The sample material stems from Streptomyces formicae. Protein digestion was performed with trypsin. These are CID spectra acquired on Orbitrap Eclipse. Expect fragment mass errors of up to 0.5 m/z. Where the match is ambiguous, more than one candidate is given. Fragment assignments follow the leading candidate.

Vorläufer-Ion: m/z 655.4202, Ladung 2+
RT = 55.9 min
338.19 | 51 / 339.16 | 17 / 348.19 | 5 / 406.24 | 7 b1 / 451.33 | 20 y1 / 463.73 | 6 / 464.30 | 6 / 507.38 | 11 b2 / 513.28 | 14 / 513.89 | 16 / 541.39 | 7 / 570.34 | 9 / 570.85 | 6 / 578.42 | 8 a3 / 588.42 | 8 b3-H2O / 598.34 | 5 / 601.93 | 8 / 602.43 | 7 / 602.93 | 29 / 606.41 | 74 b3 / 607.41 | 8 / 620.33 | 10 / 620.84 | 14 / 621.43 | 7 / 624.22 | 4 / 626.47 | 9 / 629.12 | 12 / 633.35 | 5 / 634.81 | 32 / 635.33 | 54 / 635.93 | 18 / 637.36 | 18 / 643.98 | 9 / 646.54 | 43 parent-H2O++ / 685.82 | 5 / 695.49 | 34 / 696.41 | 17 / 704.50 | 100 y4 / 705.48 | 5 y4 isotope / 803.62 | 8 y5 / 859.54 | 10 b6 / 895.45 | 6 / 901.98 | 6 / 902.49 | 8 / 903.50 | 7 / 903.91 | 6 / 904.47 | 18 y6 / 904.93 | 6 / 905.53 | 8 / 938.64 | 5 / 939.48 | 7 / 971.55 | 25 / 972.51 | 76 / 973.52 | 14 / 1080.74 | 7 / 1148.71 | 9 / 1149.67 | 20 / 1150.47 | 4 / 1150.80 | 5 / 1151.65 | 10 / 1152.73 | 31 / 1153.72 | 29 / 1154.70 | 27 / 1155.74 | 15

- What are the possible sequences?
  (+304.21)-TTVPGVK(+304.21)
P(correct): 95%

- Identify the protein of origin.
  DNA-directed RNA polymerase subunit alpha (rpoA, A0A291QDG2), residues 64 to 70.

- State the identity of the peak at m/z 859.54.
  The ion observed at m/z 859.54 is b6. It represents the first 6 residues (TTVPGV), charge 1+.

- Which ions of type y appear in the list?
  y1, y4, y5 and y6.

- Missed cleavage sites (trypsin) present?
  None were missed.